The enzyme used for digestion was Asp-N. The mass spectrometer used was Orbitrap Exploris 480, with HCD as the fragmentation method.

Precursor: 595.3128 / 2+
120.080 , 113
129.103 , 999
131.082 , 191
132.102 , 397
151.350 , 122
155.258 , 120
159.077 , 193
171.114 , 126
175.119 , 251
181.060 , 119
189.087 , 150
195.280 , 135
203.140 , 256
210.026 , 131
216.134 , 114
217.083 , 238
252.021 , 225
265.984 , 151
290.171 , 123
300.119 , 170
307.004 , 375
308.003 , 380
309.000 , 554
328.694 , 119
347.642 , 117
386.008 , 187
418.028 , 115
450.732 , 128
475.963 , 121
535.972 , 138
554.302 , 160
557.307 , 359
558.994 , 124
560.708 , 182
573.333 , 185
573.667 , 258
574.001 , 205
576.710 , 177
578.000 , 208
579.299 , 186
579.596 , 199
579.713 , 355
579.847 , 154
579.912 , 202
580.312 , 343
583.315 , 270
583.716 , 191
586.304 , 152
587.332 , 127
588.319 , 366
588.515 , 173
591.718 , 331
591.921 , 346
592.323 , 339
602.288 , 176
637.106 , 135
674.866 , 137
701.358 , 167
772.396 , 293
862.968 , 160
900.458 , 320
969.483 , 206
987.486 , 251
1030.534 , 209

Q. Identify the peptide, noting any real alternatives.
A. DTTQRVAQSAI (prob. 99%)

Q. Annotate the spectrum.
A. 132.102: y1; 203.140: y2; 290.171: y3; 217.083: b2; 602.288: b5; 701.358: b6; 772.396: b7; 900.458: b8; 450.732: b8^2; 987.486: b9; 300.119: b3-18; 969.483: b9-18; 189.087: a2; 586.304: p-18^2

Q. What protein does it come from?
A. Perilipin-4-like isoform X1 (LOC113502218, A0A7E5WFK9), residues 145 to 155.

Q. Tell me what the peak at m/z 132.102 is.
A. m/z 132.102 is due to y1, that is, the last residue (I), charge 1+.

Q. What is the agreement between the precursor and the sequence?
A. Against the calculated m/z of 595.3122, the error is +1.0 ppm.